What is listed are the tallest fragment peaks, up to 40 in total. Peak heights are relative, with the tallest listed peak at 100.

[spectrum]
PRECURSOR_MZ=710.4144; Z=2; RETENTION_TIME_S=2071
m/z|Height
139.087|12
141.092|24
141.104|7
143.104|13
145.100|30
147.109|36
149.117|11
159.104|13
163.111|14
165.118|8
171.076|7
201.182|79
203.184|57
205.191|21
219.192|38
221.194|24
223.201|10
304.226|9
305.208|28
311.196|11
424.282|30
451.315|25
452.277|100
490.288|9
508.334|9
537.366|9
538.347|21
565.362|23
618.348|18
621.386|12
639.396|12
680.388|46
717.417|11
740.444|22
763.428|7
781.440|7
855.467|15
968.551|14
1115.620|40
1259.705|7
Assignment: (+304.21)-FIDTTSK(+304.21) 99%
Theoretical neutral mass: 1418.8231 Da
Mass error: -6.2 ppm
Explained intensity: 42%
Bond coverage: 6 of 6
Neutral mass: 1418.814 Da
Peak labels:
- y1, 451.315
- y2, 538.347
- y3, 639.396
- y4, 740.444
- y5, 855.467
- y6, 968.551
- b1, 452.277
- b2, 565.362
- b3, 680.388
- b4, 781.440
- y3-H2O, 621.386
- b4-H2O, 763.428
- a1, 424.282
- a2, 537.366
- cleaved tag, 305.208

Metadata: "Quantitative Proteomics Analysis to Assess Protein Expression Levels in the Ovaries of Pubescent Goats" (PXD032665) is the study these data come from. Organism of origin: Capra hircus. Sample conditions: strain: Anhui white goat; material: ovary; itraq mix: prepubertal and pubertal ovaries. The peptides result from digestion with trypsin. Measured on Q Exactive HF.